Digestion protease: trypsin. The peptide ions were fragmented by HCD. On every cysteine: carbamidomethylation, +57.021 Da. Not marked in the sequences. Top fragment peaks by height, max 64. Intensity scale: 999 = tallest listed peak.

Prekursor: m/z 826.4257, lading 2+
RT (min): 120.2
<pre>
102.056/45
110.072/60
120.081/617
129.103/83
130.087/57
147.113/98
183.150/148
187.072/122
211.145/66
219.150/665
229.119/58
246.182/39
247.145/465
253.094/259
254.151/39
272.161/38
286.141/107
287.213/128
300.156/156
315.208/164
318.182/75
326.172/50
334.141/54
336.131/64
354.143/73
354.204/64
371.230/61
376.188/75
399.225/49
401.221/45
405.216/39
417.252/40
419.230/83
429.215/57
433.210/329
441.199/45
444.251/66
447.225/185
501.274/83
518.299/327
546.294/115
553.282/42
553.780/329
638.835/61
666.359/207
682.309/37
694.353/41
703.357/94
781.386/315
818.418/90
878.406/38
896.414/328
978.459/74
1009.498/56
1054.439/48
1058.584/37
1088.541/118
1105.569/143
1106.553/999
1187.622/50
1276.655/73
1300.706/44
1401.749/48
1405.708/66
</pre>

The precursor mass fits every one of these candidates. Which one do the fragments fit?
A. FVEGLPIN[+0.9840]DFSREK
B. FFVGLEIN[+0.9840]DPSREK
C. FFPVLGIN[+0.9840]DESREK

A fits best. Per candidate, the matched b and y ions number 15 for A, 2 for B and 1 for C.

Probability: 99%
Interpreted peaks: {"y1": 147.113, "y5": 666.359, "y6": 781.386, "y7": 896.414, "y8": 1009.498, "y9": 1106.553, "y9++": 553.780, "y11": 1276.655, "y11++": 638.835, "y12": 1405.708, "y12++": 703.357, "b2": 247.145, "b3": 376.188, "b4": 433.210, "b5": 546.294, "y1-H2O": 129.103, "y1-NH3": 130.087, "y7-H2O": 878.406, "y9-H2O": 1088.541, "y12-H2O++": 694.353, "a2": 219.150, "a4": 405.216, "a5": 518.299, "int. LP-CO": 183.150, "int. EG": 187.072, "int. LP": 211.145, "int. VE": 229.119, "int. VEG": 286.141, "int. EGL": 300.156, "int. PIN[+0.9840]": 326.172, "int. VEGL": 399.225, "int. PIN[+0.9840]D": 441.199, "imm E": 102.056, "imm F": 120.081}